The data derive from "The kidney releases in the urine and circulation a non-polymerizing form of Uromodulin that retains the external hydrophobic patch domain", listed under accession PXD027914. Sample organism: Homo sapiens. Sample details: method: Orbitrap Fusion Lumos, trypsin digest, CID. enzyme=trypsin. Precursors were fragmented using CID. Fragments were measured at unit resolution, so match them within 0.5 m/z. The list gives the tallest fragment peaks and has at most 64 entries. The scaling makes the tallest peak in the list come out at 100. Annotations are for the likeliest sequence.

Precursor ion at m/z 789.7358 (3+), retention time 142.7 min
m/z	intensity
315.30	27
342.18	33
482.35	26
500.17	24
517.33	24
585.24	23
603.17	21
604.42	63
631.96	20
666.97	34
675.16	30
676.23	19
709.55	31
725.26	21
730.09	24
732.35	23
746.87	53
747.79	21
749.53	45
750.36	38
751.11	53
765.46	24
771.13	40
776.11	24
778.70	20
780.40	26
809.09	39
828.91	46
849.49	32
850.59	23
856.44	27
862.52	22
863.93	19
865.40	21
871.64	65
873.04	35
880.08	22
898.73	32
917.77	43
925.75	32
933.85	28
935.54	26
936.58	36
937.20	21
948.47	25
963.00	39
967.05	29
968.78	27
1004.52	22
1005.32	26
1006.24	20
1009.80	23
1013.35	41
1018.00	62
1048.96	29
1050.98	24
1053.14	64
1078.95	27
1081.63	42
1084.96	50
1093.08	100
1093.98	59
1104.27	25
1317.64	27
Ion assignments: no ion series assigned
First choice: unknown